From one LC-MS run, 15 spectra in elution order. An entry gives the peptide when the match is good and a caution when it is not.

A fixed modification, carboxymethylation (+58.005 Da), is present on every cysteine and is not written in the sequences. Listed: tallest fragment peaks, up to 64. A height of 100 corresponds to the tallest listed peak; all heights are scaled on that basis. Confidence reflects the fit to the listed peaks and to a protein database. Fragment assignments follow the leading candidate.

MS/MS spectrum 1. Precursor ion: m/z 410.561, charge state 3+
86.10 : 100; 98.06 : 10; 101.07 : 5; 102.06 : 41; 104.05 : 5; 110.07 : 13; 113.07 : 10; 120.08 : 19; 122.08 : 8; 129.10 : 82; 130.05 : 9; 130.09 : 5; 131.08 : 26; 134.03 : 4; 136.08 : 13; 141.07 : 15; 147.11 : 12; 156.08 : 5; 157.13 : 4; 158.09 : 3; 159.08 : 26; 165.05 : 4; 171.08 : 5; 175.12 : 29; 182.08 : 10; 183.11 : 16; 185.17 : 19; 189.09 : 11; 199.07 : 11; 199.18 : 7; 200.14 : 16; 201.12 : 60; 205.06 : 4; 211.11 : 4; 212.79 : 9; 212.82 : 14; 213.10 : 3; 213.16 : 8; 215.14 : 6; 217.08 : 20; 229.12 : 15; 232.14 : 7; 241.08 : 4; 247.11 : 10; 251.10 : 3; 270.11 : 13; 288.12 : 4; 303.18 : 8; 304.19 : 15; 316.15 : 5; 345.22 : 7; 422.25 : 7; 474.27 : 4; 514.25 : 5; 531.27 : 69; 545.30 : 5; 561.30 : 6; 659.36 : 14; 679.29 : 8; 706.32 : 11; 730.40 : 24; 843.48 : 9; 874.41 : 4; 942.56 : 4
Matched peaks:
175.12: y1 +R
531.27: y4 +PQM
659.36: y5 +K
730.40: y6 +A
843.48: y7 +L
422.25: y7²⁺
942.56: y8 +V
159.08: b2 +AS
288.12: b3 +E
158.09: y1-NH3
514.25: y4-NH3
141.07: b2-H2O
270.11: b3-H2O
131.08: a2
316.15: internal SEV
86.10: Imm-L/I
101.07: Imm-Q
102.06: Imm-E
104.05: Imm-M
First choice: ASEVLAKPQMR, 0.99
Share of listed intensity explained: 43%; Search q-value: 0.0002; Order not fixed by the main ion series: A1-S2, P8-M10

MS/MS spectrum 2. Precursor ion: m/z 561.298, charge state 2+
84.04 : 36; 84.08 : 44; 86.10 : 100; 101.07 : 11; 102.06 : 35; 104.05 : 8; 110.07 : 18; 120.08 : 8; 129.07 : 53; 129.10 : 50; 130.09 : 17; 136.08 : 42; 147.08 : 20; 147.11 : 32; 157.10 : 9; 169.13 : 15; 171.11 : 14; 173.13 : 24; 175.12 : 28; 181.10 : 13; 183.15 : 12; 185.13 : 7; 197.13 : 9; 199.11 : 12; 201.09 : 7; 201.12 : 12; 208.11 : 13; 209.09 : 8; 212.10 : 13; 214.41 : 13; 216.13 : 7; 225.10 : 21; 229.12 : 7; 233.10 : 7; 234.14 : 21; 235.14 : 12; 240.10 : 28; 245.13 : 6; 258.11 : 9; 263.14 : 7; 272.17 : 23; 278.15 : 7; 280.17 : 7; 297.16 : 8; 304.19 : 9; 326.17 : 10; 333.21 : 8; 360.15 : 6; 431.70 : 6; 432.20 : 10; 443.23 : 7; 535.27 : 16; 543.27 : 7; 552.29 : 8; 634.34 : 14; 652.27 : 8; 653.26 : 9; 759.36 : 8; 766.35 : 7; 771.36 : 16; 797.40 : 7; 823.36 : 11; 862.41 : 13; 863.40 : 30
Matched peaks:
147.11: y1 +K
234.14: y2 +S
333.21: y3 +V
535.27: y5 +SD
634.34: y6 +V
797.40: y7 +Y
129.10: y1-H2O
130.09: y1-NH3
216.13: y2-H2O
208.11: b2-H2O
209.09: b2-NH3
771.36: b7-H2O
101.07: a1
552.29: parent-H2O²⁺
84.04: Imm-Q-NH3
84.08: Imm-K-NH3
136.08: Imm-Y
First choice: QPVYVSDVSK, 0.99
Share of listed intensity explained: 33%; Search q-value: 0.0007; Protein's organism: Callithrix jacchus; Order not fixed by the main ion series: Q1-V3, S6-D7

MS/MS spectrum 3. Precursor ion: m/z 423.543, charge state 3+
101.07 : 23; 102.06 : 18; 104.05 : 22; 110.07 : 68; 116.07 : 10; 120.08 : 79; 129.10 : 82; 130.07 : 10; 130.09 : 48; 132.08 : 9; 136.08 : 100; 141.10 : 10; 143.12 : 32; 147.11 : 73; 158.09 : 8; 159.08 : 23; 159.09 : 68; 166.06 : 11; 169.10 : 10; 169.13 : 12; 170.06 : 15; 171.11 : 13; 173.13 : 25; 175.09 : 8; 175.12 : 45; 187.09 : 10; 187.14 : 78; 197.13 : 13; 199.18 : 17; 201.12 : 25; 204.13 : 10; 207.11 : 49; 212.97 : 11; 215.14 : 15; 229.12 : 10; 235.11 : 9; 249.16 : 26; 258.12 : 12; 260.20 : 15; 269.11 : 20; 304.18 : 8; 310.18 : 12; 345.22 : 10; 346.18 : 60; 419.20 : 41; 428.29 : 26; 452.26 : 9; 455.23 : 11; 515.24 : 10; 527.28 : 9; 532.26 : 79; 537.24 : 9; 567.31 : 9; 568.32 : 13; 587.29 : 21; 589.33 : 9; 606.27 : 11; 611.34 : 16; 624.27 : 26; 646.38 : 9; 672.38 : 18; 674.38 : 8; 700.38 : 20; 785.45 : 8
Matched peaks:
175.12: y1 +R
346.18: y3 +GN
532.26: y4 +W
537.24: b5
624.27: b6 +S
158.09: y1-NH3
515.24: y4-NH3
258.12: y4-NH3²⁺
606.27: b6-H2O
159.08: a2
110.07: Imm-H
159.09: Imm-W
First choice: DAVHNSLWGNR, 0.99
Share of listed intensity explained: 26%; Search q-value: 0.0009; Order not fixed by the main ion series: D1-N5, G9-N10

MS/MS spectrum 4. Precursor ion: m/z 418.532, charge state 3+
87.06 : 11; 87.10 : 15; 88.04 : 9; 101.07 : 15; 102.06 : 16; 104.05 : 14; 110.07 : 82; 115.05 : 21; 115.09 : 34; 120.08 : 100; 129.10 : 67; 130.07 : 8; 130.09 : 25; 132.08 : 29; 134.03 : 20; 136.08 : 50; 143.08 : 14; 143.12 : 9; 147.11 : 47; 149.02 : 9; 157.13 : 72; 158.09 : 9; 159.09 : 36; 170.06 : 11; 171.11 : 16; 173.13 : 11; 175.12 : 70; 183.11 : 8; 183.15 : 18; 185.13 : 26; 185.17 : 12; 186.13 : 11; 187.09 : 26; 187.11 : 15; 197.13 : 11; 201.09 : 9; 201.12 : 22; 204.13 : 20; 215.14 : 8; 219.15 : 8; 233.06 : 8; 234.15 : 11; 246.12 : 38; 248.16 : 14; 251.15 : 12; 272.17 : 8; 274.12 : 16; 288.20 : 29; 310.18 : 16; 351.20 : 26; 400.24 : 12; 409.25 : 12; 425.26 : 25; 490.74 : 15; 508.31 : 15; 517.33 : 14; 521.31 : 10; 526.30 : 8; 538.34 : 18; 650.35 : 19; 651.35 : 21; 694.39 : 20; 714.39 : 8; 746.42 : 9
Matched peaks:
175.12: y1 +R
288.20: y2 +L
425.26: y3 +H
538.34: y4 +L
490.74: y8²⁺
274.12: b2 +SW
158.09: y1-NH3
246.12: a2
110.07: Imm-H
159.09: Imm-W
First choice: SWCSGHLHLR, 0.99
Share of listed intensity explained: 24%; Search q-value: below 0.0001; Order not fixed by the main ion series: S1-W2, C3-H6

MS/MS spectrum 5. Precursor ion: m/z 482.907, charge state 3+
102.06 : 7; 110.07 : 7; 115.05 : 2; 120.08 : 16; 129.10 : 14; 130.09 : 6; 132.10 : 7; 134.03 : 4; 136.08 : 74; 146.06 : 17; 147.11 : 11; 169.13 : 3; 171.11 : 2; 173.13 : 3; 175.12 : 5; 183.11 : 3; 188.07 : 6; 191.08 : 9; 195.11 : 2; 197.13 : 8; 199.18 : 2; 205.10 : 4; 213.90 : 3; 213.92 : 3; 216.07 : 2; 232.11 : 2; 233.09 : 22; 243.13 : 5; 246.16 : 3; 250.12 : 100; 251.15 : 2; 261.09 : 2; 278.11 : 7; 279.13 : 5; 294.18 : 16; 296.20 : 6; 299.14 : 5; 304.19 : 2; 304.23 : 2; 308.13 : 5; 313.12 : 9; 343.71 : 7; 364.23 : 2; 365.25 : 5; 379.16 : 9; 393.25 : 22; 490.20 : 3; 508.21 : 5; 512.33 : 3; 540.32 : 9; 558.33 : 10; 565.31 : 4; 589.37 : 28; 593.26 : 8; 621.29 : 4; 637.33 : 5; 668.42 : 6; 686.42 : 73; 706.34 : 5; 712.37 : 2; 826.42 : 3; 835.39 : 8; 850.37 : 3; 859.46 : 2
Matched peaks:
147.11: y1 +K
308.13: y2 +C
379.16: y3 +A
508.21: y4 +E
621.29: y5 +L
364.23: b3 +IIH
565.31: b6 +SGG
826.42: b8 +FN
129.10: y1-H2O
130.09: y1-NH3
490.20: y4-H2O
199.18: a2
102.06: Imm-E
110.07: Imm-H
120.08: Imm-F
First choice: IIHSGGFNLEACK, 0.90
Share of listed intensity explained: 16%; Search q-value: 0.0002; Protein's organism: Callithrix jacchus; Order not fixed by the main ion series: I1-H3, S4-G6, F7-N8

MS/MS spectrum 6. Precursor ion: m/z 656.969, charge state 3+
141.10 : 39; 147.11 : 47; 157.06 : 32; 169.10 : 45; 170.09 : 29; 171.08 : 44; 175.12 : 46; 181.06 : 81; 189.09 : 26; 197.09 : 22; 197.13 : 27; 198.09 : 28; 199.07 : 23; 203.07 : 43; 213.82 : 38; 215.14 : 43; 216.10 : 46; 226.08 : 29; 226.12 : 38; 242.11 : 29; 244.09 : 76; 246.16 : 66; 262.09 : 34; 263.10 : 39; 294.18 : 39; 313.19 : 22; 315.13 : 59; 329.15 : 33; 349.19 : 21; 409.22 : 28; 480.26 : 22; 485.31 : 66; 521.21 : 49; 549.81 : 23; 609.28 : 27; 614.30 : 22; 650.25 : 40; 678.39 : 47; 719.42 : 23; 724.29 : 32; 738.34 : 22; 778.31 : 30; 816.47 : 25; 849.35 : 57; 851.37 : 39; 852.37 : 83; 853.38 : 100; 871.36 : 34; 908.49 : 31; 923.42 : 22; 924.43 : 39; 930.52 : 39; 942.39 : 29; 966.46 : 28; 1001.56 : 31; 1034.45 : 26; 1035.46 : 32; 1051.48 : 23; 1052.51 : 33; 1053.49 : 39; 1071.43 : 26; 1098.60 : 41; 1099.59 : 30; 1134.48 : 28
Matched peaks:
175.12: y1 +R
521.21: y4 +GQC
650.25: y5 +E
778.31: y6 +Q
849.35: y7 +A
1134.48: y10 +DAV
244.09: b2 +NE
315.13: b3 +A
226.08: b2-H2O
216.10: a2
First choice: NEAIQAAHDAVAQEGQCR, 0.90
Share of listed intensity explained: 19%; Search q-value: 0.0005; Order not fixed by the main ion series: N1-E2, I4-H8, D9-V11, G15-C17

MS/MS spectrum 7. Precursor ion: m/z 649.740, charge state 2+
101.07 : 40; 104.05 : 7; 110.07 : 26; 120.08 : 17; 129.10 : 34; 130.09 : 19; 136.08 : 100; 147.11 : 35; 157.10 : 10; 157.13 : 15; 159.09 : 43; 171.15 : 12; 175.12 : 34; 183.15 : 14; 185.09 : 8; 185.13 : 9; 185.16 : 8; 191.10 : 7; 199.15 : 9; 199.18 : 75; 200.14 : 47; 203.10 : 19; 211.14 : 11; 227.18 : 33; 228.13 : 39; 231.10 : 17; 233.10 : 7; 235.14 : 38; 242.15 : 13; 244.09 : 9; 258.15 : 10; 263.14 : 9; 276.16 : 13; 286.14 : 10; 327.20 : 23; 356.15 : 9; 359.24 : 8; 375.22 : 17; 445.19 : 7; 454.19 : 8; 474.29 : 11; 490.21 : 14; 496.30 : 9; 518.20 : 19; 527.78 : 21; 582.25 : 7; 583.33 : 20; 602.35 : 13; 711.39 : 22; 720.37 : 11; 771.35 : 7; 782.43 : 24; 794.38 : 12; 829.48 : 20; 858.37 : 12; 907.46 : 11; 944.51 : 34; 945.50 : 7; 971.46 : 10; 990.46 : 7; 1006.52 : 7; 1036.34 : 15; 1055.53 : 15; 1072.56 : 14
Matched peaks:
147.11: y1 +K
1036.34: y8
263.14: b2 +VY
129.10: y1-H2O
130.09: y1-NH3
582.25: y5-NH3
235.14: a2
104.05: Imm-M
120.08: Imm-F
136.08: Imm-Y
First choice: VYCCDSSFMK, 0.60
Another precursor seems to contribute: ILQDGGLQVVEK, charge 2, m/z 649.87; its peaks: b2 227.18, y2 276.16, y3 375.22, y4 474.29, y5 602.35, y8 829.48, y9 944.51, y10 1072.56

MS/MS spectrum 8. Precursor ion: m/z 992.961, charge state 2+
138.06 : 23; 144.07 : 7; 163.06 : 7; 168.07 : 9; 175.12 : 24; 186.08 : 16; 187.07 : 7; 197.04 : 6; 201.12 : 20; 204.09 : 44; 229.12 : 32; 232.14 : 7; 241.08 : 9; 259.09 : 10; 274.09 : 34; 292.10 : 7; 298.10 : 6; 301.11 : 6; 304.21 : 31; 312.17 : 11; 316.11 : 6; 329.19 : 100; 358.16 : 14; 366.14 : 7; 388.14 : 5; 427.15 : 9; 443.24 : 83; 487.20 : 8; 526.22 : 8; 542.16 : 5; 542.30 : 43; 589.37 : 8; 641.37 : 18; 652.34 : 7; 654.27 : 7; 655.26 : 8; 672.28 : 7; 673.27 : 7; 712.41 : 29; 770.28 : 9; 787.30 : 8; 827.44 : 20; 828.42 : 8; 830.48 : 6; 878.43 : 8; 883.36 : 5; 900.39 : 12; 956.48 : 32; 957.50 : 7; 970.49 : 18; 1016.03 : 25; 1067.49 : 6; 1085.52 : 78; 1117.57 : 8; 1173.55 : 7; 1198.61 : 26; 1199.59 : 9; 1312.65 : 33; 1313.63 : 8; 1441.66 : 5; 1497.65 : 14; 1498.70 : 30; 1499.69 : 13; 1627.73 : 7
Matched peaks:
175.12: y1 +R
232.14: y2 +G
329.19: y3 +P
443.24: y4 +N
542.30: y5 +V
641.37: y6 +V
712.41: y7 +A
827.44: y8 +D
956.48: y9 +E
1085.52: y10 +E
1198.61: y11 +I
1312.65: y12 +N
1498.70: y14 +GE
229.12: b2 +VE
358.16: b3 +E
487.20: b4 +E
673.27: b6 +GE
900.39: b8 +NI
312.17: y3-NH3
655.26: b6-H2O
770.28: b7-NH3
883.36: b8-NH3
201.12: a2
187.07: internal EG
241.08: internal EE-H2O
259.09: internal EE
298.10: internal EEG-H2O
301.11: internal GEN
316.11: internal EEG
388.14: internal EEE
First choice: VEEEGENIEEDAVVNPGR, 0.99
Share of listed intensity explained: 64%; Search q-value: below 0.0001; Protein's organism: Callithrix jacchus; Order not fixed by the main ion series: V1-E2, G5-E6

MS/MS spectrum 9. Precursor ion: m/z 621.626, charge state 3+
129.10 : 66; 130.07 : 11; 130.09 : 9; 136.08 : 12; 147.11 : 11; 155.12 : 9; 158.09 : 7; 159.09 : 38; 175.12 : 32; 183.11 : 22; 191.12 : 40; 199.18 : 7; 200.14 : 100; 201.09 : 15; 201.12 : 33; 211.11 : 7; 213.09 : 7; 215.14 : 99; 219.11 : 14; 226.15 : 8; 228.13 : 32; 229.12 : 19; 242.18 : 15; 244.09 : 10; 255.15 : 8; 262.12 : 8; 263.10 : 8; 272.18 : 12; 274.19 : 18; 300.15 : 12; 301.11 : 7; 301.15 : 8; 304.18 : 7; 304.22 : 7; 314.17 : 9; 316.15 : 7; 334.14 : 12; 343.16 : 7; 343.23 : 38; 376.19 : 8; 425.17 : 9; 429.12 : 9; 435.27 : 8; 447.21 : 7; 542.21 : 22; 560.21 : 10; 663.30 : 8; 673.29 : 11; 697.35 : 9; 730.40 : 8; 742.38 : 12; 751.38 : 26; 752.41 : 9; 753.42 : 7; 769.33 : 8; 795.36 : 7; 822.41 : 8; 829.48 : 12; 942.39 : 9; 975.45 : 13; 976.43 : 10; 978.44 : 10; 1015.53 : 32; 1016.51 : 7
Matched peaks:
147.11: y1 +K
447.21: y4 +NEG
697.35: y6 +HI
975.45: y8 +YD
219.11: b2 +AF
334.14: b3 +D
129.10: y1-H2O
130.09: y1-NH3
316.15: y3-NH3
795.36: y7-NH3
191.12: a2
136.08: Imm-Y
First choice: AFDQGANAIYDHINEGK, 0.90
Share of listed intensity explained: 19%; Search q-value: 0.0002; Order not fixed by the main ion series: A1-F2, Q4-I9, Y10-D11, H12-I13, N14-G16

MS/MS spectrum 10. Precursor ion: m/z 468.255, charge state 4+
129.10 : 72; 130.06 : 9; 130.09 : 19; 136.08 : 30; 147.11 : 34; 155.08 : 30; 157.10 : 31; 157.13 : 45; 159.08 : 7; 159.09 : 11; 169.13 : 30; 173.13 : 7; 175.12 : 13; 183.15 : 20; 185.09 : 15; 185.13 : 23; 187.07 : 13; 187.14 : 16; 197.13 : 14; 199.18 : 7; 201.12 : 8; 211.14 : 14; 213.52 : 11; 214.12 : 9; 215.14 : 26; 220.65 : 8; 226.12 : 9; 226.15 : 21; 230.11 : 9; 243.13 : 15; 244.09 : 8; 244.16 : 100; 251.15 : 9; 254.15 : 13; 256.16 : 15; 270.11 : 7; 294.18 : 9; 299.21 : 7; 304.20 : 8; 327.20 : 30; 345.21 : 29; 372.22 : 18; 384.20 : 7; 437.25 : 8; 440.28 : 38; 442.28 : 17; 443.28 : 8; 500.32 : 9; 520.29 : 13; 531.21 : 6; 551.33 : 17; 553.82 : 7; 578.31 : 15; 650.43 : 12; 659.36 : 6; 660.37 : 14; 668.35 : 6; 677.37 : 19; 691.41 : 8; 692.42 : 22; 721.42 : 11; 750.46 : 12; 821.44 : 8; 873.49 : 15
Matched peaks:
147.11: y1 +K
345.21: y3 +PT
668.35: y5 +WH
185.13: b2 +AL
129.10: y1-H2O
130.09: y1-NH3
327.20: y3-H2O
157.13: a2
159.09: Imm-W
First choice: ALGPVESLQGHLWHPTK, 0.90
Share of listed intensity explained: 24%; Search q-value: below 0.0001; Order not fixed by the main ion series: A1-L2, G3-L12, W13-H14, P15-T16
Another precursor seems to contribute: LAAAILGGVDQIHIKPGAK, charge 4, m/z 468.78; its peaks: b3 256.16, y4 372.22, b5 440.28, y5 500.32, y7 750.46

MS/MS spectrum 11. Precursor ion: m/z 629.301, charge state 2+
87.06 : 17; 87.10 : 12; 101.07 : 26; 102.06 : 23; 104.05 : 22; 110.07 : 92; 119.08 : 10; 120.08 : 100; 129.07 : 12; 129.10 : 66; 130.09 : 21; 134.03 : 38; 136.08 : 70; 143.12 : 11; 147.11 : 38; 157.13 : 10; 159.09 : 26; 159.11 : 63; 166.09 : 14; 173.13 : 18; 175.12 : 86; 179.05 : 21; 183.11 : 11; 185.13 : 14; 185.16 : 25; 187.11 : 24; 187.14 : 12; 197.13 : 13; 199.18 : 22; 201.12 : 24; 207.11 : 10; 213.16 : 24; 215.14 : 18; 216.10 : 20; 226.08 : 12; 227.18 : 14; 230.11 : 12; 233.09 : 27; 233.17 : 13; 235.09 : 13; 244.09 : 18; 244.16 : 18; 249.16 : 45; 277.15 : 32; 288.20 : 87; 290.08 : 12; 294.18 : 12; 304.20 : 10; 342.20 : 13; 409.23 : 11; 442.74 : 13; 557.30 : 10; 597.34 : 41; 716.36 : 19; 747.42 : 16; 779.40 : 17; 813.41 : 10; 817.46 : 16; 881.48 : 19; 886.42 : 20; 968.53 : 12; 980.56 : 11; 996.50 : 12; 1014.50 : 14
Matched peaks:
147.11: y1 +K
294.18: y2 +F
968.53: y9
290.08: b2 +CQ
129.10: y1-H2O
130.09: y1-NH3
277.15: y2-NH3
134.03: a1
101.07: Imm-Q
120.08: Imm-F
First choice: CQTGQGIFAFK, 0.90
Share of listed intensity explained: 22%; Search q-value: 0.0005; Order not fixed by the main ion series: C1-Q2, T3-A9

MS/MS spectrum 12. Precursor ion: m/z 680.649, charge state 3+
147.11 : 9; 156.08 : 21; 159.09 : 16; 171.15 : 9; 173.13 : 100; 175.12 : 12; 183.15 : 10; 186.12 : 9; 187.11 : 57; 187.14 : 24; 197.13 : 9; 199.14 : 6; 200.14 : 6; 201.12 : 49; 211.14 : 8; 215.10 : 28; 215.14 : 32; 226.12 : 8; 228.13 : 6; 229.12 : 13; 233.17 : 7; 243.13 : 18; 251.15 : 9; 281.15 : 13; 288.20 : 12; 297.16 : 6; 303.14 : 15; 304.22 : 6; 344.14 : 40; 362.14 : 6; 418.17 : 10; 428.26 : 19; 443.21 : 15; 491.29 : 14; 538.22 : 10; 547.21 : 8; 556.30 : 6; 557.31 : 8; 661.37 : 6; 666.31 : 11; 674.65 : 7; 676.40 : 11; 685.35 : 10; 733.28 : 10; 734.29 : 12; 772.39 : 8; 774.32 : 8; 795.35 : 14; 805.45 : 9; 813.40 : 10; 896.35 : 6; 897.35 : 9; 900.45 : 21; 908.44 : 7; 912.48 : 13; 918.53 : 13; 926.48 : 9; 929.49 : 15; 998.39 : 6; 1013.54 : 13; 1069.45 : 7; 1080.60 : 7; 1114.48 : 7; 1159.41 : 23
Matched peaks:
147.11: y1 +K
538.22: y4 +TCE
666.31: y5 +K
795.35: y6 +E
908.44: y7 +I
1069.45: y8 +C
774.32: y12²⁺
243.13: b2 +EI
661.37: b6-H2O
1114.48: b9-H2O
215.14: a2
674.65: parent-H2O³⁺
First choice: EILHSVYECIEKTCEK, 0.90
Share of listed intensity explained: 15%; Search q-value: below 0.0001; Order not fixed by the main ion series: E1-I2, L3-H4, S5-E8, T13-E15

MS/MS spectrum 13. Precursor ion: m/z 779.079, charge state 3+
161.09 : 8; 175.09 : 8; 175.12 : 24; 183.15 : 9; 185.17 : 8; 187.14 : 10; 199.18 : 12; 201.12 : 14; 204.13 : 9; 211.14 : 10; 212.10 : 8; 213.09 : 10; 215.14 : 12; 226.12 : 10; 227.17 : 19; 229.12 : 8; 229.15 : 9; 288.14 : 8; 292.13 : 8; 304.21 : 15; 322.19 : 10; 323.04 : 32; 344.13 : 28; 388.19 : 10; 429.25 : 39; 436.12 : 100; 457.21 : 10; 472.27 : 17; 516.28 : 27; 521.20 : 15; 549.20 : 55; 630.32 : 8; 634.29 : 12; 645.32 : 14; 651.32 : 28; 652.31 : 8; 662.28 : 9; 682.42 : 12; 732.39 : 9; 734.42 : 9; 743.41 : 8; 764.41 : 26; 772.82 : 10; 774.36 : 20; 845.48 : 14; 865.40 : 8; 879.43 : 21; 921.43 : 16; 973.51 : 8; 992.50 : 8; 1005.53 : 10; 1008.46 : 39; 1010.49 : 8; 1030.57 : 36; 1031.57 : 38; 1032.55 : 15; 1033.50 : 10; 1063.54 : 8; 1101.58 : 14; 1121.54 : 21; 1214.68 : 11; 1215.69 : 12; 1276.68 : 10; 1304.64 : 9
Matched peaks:
204.13: y2 +GK
429.25: y4 +PQ
516.28: y5 +S
645.32: y6 +E
774.36: y7 +E
921.43: y8 +F
1008.46: y9 +S
1121.54: y10 +L
472.27: b4
682.42: b6 +PL
845.48: b7 +Y
1101.58: b9 +QQ
1214.68: b10 +L
630.32: internal PLYQQ
743.41: internal PLYQQL
1215.69: b10 13C
First choice: KTLEPLYQQLLSFEESPQGK, 0.99
Share of listed intensity explained: 27%; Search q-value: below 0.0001; Protein's organism: Callithrix jacchus; Order not fixed by the main ion series: K1-E4, P5-L6, P17-Q18, G19-K20

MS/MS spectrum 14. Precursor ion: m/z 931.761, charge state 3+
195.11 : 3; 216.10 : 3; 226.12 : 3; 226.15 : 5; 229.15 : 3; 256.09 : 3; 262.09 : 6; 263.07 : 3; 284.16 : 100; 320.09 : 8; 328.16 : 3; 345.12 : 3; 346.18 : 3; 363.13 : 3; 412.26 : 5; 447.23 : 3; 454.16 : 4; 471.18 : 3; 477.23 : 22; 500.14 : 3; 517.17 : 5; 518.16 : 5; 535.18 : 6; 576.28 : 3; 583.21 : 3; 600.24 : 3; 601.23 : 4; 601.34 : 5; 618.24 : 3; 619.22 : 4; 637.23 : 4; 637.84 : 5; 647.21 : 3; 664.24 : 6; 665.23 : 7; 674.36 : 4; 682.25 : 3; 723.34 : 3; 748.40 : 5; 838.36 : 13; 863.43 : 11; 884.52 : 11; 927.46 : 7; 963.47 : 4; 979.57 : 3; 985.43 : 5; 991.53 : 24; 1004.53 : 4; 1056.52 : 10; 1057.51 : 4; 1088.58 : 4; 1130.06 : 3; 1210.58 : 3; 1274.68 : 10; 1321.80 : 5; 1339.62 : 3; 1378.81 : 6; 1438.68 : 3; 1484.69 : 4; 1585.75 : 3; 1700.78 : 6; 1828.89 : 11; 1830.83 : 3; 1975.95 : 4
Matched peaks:
284.16: y3 +PPA
412.26: y4 +K
674.36: y6 +FD
1274.68: y11
637.84: y11²⁺
1056.52: y18²⁺
1130.06: y19²⁺ +F
320.09: b3 +GDM(ox)
535.18: b5 +NT
682.25: b6 +F
256.09: b3-CH4SO
471.18: b5-CH4SO
517.17: b5-H2O
518.16: b5-NH3
664.24: b6-H2O
665.23: b6-NH3
195.11: internal PP
216.10: internal NT
226.15: internal PK
262.09: internal M(ox)N
263.07: internal DM(ox)
328.16: internal TFP-H2O
346.18: internal TFP
601.34: internal PKFEV
723.34: internal PTFTFE
748.40: internal PKFEVF
First choice: GDM(ox)NTFPTFTFEDPKFEVFDKPPA, 0.90
Share of listed intensity explained: 51%; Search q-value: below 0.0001; Protein's organism: Callithrix jacchus; Order not fixed by the main ion series: G1-M3, N4-T5, P7-D13, P14-V18, F19-D20, P22-A24

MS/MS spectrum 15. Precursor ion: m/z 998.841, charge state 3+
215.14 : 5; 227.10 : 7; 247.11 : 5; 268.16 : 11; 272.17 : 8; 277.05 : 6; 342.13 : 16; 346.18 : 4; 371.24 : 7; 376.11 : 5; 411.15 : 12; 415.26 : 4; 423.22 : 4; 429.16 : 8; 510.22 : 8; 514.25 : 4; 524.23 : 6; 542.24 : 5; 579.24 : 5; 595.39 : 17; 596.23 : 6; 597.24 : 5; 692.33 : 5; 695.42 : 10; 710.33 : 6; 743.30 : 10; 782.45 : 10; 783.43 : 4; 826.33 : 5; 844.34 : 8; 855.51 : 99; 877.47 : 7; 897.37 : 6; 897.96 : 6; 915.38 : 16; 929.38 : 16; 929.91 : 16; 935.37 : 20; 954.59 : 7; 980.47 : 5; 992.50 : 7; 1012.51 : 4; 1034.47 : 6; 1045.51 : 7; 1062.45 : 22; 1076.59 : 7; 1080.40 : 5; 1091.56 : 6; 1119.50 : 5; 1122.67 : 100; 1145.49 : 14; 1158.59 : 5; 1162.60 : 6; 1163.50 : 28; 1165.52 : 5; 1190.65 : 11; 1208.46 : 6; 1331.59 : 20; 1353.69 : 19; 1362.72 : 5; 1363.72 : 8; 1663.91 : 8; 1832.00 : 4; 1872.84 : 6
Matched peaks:
595.39: y5
855.51: y7 +PY
954.59: y8 +V
1122.67: y10 +PA
1663.91: y15
1832.00: y17 +PA
596.23: b5
743.30: b6 +F
844.34: b7 +T
915.38: b8 +A
1062.45: b9 +F
1163.50: b10 +T
1331.59: b12 +PA
1872.84: b17
826.33: b7-H2O
897.37: b8-H2O
1145.49: b10-H2O
227.10: internal PE
268.16: internal PAV
342.13: internal PED
346.18: internal FTP
429.16: internal PEDS
510.22: internal PAPED
542.24: internal PEDSL
First choice: HEEEAFTAFTPAPEDSLPAVPYPPLLR, 0.90
Share of listed intensity explained: 60%; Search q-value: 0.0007; Protein's organism: Callithrix jacchus; Order not fixed by the main ion series: H1-A5, P11-A12, P13-L17, P18-A19, P21-Y22, P23-R27

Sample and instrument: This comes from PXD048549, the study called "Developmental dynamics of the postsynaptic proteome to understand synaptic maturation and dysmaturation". The study's record names Callithrix jacchus and Mus musculus. Digestion was done with trypsin. For these measurements the instrument was Q Exactive HF-X and fragmentation was done by HCD.